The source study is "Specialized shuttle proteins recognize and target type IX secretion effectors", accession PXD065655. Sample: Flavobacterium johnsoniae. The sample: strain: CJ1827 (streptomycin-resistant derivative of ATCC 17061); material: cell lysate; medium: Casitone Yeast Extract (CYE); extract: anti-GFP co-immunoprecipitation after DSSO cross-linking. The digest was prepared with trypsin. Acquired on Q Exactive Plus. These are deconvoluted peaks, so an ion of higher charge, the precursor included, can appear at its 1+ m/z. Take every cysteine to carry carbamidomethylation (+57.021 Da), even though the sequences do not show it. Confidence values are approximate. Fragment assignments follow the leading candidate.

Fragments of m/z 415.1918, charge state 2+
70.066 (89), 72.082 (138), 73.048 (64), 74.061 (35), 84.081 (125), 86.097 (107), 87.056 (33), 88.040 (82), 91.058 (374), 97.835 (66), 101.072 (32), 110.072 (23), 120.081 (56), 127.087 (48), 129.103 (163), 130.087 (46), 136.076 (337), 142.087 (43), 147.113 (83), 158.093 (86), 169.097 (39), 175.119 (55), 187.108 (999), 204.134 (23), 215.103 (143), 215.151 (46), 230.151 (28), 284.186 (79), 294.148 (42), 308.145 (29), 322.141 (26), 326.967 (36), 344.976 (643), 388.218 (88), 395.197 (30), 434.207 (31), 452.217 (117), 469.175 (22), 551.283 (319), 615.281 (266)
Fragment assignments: [(72.08, "imm. V"), (74.06, "imm. T"), (84.08, "imm. K-17"), (88.04, "a1"), (129.10, "y1-18"), (130.09, "y1-17"), (136.08, "imm. Y"), (147.11, "y1"), (187.11, "a2"), (215.10, "b2"), (230.15, "y2-64"), (294.15, "y2"), (308.15, "y5(2+)"), (322.14, "YGT internal"), (388.22, "y4-64"), (395.20, "y3"), (434.21, "y4-18"), (452.22, "y4"), (469.18, "YGTM(+15.99) internal"), (551.28, "y5-64"), (615.28, "y5")]
Match: DVYGTM(+15.99)K [0.99]
Mods: oxidation on M6
Chemical formula: C35H56N8O13S
Calculated monoisotopic mass: 828.3688 Da
Mass error: +0.4 ppm
Matched intensity: 62%
Backbone bonds with an ion: 5 of 6
Neutral mass: 828.369 Da
Order not shown by the fragments: D1-V2